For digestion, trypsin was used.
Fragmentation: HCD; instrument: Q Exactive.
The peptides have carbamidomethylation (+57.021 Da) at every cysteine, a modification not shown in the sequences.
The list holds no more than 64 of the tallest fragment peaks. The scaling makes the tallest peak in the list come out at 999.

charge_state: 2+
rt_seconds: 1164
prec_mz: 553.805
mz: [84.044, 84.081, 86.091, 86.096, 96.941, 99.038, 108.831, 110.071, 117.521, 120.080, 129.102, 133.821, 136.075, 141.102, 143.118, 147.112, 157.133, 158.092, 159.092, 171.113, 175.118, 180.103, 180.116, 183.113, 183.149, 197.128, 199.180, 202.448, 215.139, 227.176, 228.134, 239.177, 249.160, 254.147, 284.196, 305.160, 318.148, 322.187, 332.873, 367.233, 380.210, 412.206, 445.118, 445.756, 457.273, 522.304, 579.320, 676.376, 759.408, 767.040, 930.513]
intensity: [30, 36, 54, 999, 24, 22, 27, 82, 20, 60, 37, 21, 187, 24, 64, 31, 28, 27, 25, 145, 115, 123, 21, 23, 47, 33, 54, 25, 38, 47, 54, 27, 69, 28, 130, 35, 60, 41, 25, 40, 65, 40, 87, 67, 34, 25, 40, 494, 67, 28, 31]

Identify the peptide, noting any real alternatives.
  IGIM(+15.99)PGSIFR | 0.99

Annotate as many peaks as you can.
immonium L/I: 86.10
immonium F: 120.08
a2: 143.12
y1-NH3: 158.09
b2: 171.11
y1: 175.12
b3: 284.20
y2-NH3: 305.16
GIM(+15.99) internal: 318.15
y2: 322.19
b4-CH4SO: 367.23
y7-CH4SO^2: 380.21
y7^2: 412.21
y4: 522.30
y5: 579.32
y6: 676.38
y7-CH4SO: 759.41

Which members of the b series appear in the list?
b2 and b3.

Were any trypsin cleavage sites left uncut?
Zero missed sites.

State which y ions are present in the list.
y1, y2, y4, y5, y6 and y7.